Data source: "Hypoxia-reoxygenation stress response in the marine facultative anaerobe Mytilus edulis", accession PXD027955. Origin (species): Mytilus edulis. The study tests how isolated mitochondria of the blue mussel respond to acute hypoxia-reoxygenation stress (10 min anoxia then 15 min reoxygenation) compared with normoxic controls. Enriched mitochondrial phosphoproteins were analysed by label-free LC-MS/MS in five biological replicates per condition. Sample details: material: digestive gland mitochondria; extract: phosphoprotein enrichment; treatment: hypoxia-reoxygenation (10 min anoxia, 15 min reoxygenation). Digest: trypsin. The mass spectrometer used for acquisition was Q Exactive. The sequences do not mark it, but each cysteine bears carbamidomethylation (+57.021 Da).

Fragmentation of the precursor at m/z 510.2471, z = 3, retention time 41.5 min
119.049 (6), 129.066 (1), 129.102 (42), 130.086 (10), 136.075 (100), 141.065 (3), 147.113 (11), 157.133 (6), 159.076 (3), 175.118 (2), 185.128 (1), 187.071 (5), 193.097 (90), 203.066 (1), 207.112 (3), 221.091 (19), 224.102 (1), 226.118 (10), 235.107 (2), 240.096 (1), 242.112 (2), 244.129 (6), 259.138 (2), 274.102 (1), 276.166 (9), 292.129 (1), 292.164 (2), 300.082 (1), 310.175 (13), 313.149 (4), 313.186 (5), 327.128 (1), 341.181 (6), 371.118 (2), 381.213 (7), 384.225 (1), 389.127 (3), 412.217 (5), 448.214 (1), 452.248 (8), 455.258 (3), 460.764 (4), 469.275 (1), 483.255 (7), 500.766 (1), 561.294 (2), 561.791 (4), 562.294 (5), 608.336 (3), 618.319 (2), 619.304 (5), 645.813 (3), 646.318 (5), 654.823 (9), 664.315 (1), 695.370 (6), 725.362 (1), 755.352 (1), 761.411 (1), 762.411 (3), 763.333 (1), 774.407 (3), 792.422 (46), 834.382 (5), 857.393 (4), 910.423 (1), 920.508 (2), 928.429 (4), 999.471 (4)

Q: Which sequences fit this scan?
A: GYADSDKPSGVAAYK [0.99]

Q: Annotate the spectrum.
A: y1-H2O 129.10; y1-NH3 130.09; imm. Y 136.08; y1 147.11; AD-CO internal 159.08; AD internal 187.07; a2 193.10; DS internal 203.07; YA-CO internal 207.11; b2 221.09; PSG-H2O internal 224.10; YA internal 235.11; PSG internal 242.11; DK internal 244.13; ADS internal 274.10; y5(2+) 276.17; b3 292.13; y2-H2O 292.16; y2 310.18; KPS internal 313.19; DKP internal 341.18; y3 381.21; ADSD internal 389.13; PSGVA internal 412.22; y4 452.25; y9(2+) 460.76; PSGVAA internal 483.26; y11(2+) 561.79; y11(2+) isotope 562.29; y6 608.34; y12(2+) 619.30; y13-H2O(2+) 645.81; y13(2+) 654.82; y7 695.37; y8-H2O 774.41; y8 792.42; y9 920.51

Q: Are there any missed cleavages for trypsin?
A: None were missed.

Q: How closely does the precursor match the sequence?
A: Calc. m/z 510.2475, error -0.7 ppm.